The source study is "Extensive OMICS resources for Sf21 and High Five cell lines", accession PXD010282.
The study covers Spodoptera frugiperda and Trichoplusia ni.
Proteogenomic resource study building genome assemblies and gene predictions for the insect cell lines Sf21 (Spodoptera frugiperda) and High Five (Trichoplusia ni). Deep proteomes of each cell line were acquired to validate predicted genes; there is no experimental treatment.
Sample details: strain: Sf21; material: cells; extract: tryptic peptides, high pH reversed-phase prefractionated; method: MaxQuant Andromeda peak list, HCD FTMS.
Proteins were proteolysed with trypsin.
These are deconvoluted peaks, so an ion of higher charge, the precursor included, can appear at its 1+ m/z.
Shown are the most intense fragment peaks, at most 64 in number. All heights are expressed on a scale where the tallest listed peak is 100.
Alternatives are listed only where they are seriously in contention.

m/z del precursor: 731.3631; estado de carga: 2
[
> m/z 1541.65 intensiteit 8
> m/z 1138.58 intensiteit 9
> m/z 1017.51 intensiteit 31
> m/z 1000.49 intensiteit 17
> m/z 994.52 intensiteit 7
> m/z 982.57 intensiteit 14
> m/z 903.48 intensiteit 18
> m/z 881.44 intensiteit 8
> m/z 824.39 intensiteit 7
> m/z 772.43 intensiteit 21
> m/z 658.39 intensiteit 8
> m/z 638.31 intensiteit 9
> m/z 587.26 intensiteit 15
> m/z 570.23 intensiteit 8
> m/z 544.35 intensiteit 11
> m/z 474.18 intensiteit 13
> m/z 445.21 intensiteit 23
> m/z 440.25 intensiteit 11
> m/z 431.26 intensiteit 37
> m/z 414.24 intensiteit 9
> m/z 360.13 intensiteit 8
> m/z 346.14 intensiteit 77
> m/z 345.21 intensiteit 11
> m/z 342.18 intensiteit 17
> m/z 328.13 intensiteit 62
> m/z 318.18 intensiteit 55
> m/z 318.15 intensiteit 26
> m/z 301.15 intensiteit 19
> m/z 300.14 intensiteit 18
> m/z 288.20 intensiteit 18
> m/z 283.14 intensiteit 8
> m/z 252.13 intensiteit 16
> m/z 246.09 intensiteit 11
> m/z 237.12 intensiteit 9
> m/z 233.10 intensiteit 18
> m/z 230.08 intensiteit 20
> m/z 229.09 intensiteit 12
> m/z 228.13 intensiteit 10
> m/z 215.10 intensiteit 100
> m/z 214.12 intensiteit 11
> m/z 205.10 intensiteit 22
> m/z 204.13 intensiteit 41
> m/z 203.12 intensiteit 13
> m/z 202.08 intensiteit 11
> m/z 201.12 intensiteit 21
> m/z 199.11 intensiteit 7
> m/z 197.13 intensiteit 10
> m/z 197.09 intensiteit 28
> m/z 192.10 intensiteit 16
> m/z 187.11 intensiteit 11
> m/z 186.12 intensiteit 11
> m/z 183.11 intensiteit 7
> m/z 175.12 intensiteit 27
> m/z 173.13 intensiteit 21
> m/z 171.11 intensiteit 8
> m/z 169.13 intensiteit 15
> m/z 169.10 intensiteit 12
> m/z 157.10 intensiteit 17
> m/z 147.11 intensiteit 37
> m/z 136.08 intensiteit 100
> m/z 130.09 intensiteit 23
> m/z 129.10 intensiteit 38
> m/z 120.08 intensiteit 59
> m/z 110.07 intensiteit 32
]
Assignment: [Acetyl]-ATMVNMNNLLNGK
How sure: 0.99
Elemental formula: C60H104N18O20S2
Mass error: +0.1 ppm
Intensity explained: 59%
Bond coverage: 11 of 12
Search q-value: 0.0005
Residues the ladder does not order: A1-T2
Assigned peaks: y1-H2O at 129.10 | y1-NH3 at 130.09 | y1 at 147.11 | y2-H2O at 186.12 | a2 at 187.11 | b2-H2O at 197.09 | y2 at 204.13 | TM-CO internal at 205.10 | VN internal at 214.12 | b2 at 215.10 | NL internal at 228.13 | NN internal at 229.09 | TM internal at 233.10 | NM internal at 246.09 | y3-NH3 at 301.15 | a3 at 318.15 | y3 at 318.18 | b3-H2O at 328.13 | NNL internal at 342.18 | b3 at 346.14 | NMN internal at 360.13 | y4-NH3 at 414.24 | y4 at 431.26 | b4 at 445.21 | NMNN internal at 474.18 | y5 at 544.35 | y6 at 658.39 | y7 at 772.43 | y8 at 903.48 | y9-NH3 at 1000.49 | y9 at 1017.51